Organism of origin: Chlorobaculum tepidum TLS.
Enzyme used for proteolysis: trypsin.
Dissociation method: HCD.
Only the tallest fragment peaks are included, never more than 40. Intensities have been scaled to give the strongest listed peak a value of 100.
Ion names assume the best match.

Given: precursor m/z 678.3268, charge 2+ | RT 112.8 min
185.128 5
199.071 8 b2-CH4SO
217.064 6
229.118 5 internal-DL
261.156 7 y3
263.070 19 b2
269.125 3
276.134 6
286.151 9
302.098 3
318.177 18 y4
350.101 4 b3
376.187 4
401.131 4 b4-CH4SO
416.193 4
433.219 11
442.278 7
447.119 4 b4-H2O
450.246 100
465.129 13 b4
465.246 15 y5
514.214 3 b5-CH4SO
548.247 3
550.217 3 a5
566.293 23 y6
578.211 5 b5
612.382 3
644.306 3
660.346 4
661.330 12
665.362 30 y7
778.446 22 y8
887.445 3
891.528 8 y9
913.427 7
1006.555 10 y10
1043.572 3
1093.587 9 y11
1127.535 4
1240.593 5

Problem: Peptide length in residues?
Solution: Its length is 13 residues.

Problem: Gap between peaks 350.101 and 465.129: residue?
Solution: For a gap of 115.028, the match is aspartate (D), with residue mass 115.027.

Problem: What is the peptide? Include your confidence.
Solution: M[+15.9949]DSDLIVTFGGGK
Match confidence: 0.99